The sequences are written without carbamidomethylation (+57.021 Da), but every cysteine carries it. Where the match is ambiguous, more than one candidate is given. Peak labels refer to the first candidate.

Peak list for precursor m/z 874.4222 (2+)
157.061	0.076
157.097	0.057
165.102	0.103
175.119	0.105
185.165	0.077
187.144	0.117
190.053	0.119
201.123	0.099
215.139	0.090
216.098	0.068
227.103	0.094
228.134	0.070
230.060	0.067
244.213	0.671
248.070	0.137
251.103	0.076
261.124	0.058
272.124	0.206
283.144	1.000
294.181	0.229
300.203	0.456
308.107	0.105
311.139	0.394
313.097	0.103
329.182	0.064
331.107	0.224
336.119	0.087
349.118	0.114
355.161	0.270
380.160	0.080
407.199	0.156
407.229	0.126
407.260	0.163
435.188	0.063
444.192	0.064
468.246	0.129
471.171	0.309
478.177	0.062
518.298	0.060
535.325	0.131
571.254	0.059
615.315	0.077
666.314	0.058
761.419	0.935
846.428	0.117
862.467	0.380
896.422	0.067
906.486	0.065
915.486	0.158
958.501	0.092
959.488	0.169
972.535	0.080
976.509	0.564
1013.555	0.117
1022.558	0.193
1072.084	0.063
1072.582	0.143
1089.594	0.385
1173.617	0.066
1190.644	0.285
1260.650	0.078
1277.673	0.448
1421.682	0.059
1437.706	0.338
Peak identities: {"int(TL-CO)": 187.144, "int(TL)": 215.139, "int(NT)": 216.098, "int(PE)": 227.103, "int(LN)": 228.134, "int(CS-H2O)": 230.060, "int(CS)": 248.070, "a(2)": 283.144, "y(2)": 294.181, "int(FC)": 308.107, "b(2)": 311.139, "int(TLN)": 329.182, "int(CST-H2O)": 331.107, "int(CST)": 349.118, "int(PEQ)": 355.161, "int(PEQL)": 468.246, "b(3)": 471.171, "y(4)-NH3": 518.298, "y(4)": 535.325, "int(PEQLF)": 615.315, "y(6)": 761.419, "y(7)": 862.467, "y(8)-H2O": 958.501, "y(8)-NH3": 959.488, "y(8)": 976.509, "y(9)": 1089.594, "y(10)-NH3": 1173.617, "y(10)": 1190.644, "y(11)-NH3": 1260.650, "y(11)": 1277.673, "y(12)": 1437.706}
Proposed sequence: YFCSTLNTPEQLFK
Match confidence: almost certain
Competing matches: none found
Modified residues: only the fixed ones | Formula: C80H118N18O24S | From protein: Ras-GAP domain-containing protein (EHI_151460, C4LSI8) | Taxon: Entamoeba histolytica | Precursor neutral mass: 1746.830 Da | Order taken from the database: Y1-F2, P9-E10, Q11-L12, F13-K14

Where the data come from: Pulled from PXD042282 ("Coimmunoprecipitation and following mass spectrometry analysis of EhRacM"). Sample from Entamoeba histolytica HM-1:IMSS. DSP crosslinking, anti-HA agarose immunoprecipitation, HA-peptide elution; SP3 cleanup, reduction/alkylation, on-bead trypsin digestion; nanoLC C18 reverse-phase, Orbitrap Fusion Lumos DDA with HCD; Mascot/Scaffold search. The protease used was trypsin. The measurements were made on Orbitrap Fusion Lumos.